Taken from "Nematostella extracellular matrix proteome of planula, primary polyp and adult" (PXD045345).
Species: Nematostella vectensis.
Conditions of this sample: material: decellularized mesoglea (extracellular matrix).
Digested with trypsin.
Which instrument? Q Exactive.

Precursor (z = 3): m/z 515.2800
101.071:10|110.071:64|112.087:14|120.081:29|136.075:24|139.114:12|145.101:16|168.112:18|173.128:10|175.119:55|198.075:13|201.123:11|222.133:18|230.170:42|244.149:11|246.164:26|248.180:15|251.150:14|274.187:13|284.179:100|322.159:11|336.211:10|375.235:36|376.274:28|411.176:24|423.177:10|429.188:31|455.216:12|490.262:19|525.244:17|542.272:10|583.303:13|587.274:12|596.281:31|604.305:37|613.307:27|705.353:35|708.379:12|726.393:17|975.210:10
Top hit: QYHLALLTNDTVR
Confidence in the match: firm
Modified residues: none
Elemental formula: C68H110N20O21
Precursor mass error: +1.8 ppm
Explained intensity: 57%
Bond coverage: 11 of 12
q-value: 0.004
Protein: RNA helicase (NEMVEDRAFT_v1g95706, A7RWA7)
Position in protein: 275-287
Organism: Nematostella vectensis
Measured neutral mass: 1542.818 Da
Order taken from the database: Y2-H3
Peaks accounted for: 175.119 [y1+] | 274.187 [y2+] | 375.235 [y3+] | 490.262 [y4+] | 604.305 [y5+] | 705.353 [y6+] | 708.379 [y12++] | 429.188 [b3+] | 542.272 [b4+] | 613.307 [b5+] | 726.393 [b6+] | 587.274 [y5-NH3+] | 411.176 [b3-H2O+] | 525.244 [b4-NH3+] | 596.281 [b5-NH3+] | 101.071 [a1+] | 173.128 [TV-CO internal] | 201.123 [TV internal] | 251.150 [HL internal] | 110.071 [immonium H] | 112.087 [immonium R-NH3] | 136.075 [immonium Y]